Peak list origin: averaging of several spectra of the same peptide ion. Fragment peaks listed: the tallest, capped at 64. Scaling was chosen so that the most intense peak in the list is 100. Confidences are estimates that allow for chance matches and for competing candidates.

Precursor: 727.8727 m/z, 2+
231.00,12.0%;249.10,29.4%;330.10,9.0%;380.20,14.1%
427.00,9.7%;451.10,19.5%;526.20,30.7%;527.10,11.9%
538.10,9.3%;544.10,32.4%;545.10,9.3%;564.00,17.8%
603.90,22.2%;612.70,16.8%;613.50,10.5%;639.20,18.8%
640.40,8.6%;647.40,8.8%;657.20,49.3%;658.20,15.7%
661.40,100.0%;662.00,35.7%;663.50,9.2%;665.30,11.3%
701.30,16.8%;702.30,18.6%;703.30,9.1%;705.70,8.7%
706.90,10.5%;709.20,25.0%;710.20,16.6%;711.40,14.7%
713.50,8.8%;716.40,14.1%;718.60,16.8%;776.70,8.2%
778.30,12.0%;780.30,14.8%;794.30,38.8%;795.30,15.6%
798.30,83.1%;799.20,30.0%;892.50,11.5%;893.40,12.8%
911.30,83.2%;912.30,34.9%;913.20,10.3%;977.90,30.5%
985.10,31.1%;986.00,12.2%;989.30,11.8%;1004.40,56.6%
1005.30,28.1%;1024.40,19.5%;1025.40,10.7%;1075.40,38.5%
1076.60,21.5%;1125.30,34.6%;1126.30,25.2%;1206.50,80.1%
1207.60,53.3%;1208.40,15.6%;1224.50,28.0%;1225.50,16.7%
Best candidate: MVVTLIHPIAMDD, confident
Mods: none
Formula: C64H107N15O19S2
Calculated monoisotopic mass: 1453.7309 Da
Cleavages seen: 10 of 12
Order not fixed by the main ion series: M1-V2
Peak identities:
b2 231.00
y2 249.10
b3 330.10
y3 380.20
y4 451.10
b5-H2O 526.20
b5-H2O 13C 527.10
b5 544.10
b5 13C 545.10
y5 564.00
b11++ or y11-H2O++ 603.90
y11++ 612.70
b6-H2O 639.20
b6 657.20
b6 13C 658.20
y6 or b12++ 661.40
precursor-H2O++ 718.60
b7 794.30
b7 13C 795.30
y7 798.30
y7 13C 799.20
y8 911.30
y8 13C 912.30
b9 1004.40
b9 13C 1005.30
y9 1024.40
y9 13C 1025.40
b10 1075.40
b10 13C 1076.60
y10 1125.30
y10 13C 1126.30
b11 1206.50
b11 13C 1207.60
y11 1224.50
y11 13C 1225.50

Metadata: Material from Escherichia coli was analysed. Ions fragmented via CID. Low-resolution MS/MS; allow 0.5 m/z on fragment masses.